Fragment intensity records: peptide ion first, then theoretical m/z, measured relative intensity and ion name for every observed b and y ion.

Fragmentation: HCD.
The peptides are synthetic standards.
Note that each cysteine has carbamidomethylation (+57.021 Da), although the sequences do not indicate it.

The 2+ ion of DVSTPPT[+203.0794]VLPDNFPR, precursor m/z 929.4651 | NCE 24
215.103   0.25 "b2"
272.172   0.10 "y2"
302.135   0.04 "b3"
403.182   0.21 "b4"
419.240   0.05 "y3"
500.235   0.05 "b5"
533.283   0.10 "y4"
648.310   0.02 "y5"
728.378   0.12 "y11++"
745.363   1.00 "y6"
858.447   0.71 "y7"
957.515   0.15 "y8"
1455.748   0.01 "y11"

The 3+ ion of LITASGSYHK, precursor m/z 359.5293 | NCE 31
147.113   0.20 "y1"
227.175   0.13 "b2"
267.637   0.01 "y4++"
284.172   0.40 "y2"
296.148   0.04 "y5++"
328.223   0.02 "b3"
339.664   0.17 "y6++"
375.182   0.11 "y7++"
425.706   0.07 "y8++"
447.235   0.12 "y3"
482.248   0.02 "y9++"
486.292   0.02 "b5"
534.267   0.08 "y4"
591.289   0.30 "y5"
678.321   1.00 "y6"
749.358   0.38 "y7"
850.405   0.15 "y8"

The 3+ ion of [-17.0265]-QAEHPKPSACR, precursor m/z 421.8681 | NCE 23
175.119   0.02 "y1"
183.076   0.07 "b2"
295.639   0.51 "y5++"
312.119   0.03 "b3"
335.150   0.03 "y2"
337.666   0.07 "b6++"
359.687   0.06 "y6++"
386.193   0.10 "b7++"
406.187   0.10 "y3"
408.213   1.00 "y7++"
429.709   0.02 "b8++"
449.178   0.60 "b4"
465.227   0.02 "b9++"
476.743   0.19 "y8++"
493.219   0.19 "y4"
541.264   0.04 "y9++"
545.243   0.02 "b10++"
546.231   0.02 "b5"
590.271   0.68 "y5"
674.326   0.17 "b6"
815.419   0.01 "y7"

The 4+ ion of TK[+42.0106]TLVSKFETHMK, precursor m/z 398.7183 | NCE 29
147.113   0.36 "y1"
187.108   0.04 "b3++"
208.110   0.08 "y3++"
258.634   0.05 "y4++"
272.160   0.53 "b2"
278.153   0.26 "y2"
336.504   0.06 "y8+++"
373.208   0.53 "b3"
396.689   0.12 "y6++"
415.212   0.23 "y3"
460.737   0.33 "y7++"
486.292   0.21 "b4"
504.253   0.57 "y8++"
516.260   0.36 "y4"
553.787   0.57 "y9++"
610.329   0.22 "y10++"
645.302   0.40 "y5"
660.853   0.06 "y11++"
792.371   1.00 "y6"
920.466   0.04 "y7"
1007.498   0.25 "y8"

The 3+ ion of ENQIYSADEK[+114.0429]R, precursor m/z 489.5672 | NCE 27
175.119   0.12 "y1"
209.132   0.02 "y2++"
244.093   0.07 "b2"
273.653   0.03 "y3++"
331.167   0.14 "y4++"
366.685   0.20 "y5++"
372.151   0.22 "b3"
410.201   0.41 "y6++"
417.257   0.26 "y2"
485.235   0.21 "b4"
491.733   1.00 "y7++"
546.299   0.34 "y3"
548.275   0.19 "y8++"
612.304   0.07 "y9++"
648.299   0.07 "b5"
661.326   0.90 "y4"
669.326   0.02 "y10++"
732.363   0.71 "y5"
735.331   0.04 "b6"
819.396   0.96 "y6"
982.459   0.27 "y7"
1095.543   0.02 "y8"

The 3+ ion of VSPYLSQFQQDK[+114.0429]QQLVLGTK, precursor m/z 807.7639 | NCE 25
187.108   0.26 "b2"
305.182   0.17 "y3"
418.266   0.22 "y4"
447.224   0.04 "b4"
517.334   0.09 "y5"
560.308   0.09 "b5"
564.840   0.09 "y9++"
622.354   0.04 "y10++"
630.419   0.04 "y6"
686.383   0.09 "y11++"
750.412   0.09 "y12++"
758.477   0.09 "y7"
775.398   0.17 "b7"
823.947   0.17 "y13++"
886.536   0.13 "y8"
887.976   0.09 "y14++"
931.492   0.78 "y15++"
988.034   0.57 "y16++"
1069.566   0.30 "y17++"
1118.092   1.00 "y18++"
1161.608   0.13 "y19++"
1243.700   0.04 "y10"

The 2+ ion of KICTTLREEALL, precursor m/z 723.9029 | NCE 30
132.102   0.08 "y1"
242.186   0.18 "b2"
245.186   0.18 "y2"
402.217   0.08 "b3"
437.252   0.01 "b7++"
501.774   0.04 "b8++"
503.265   0.04 "b4"
566.295   0.33 "b9++"
601.814   0.83 "b10++"
604.312   0.03 "b5"
658.356   0.93 "b11++"
717.396   0.03 "b6"
730.409   0.11 "y6"
843.493   0.11 "y7"
944.541   0.14 "y8"
1002.540   0.03 "b8"
1045.589   0.30 "y9"
1131.583   0.08 "b9"
1202.620   0.14 "b10"
1205.620   1.00 "y10"
1315.704   0.04 "b11"
1318.703   0.29 "y11"

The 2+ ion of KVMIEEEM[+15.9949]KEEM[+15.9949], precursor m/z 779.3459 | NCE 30
166.053   1.00 "y1"
228.171   0.30 "b2"
295.096   0.23 "y2"
359.211   0.32 "b3"
424.138   0.06 "y3"
472.295   0.25 "b4"
552.233   0.30 "y4"
601.338   0.13 "b5"
632.302   0.30 "b10++"
696.823   0.53 "b11++"
699.269   0.17 "y5"
730.380   0.11 "b6"
828.311   0.17 "y6"
859.423   0.19 "b7"
957.354   0.23 "y7"
1006.458   0.11 "b8"
1086.397   0.49 "y8"
1134.553   0.08 "b9"
1199.481   0.25 "y9"
1263.596   0.13 "b10"
1330.521   0.28 "y10"
1392.639   0.08 "b11"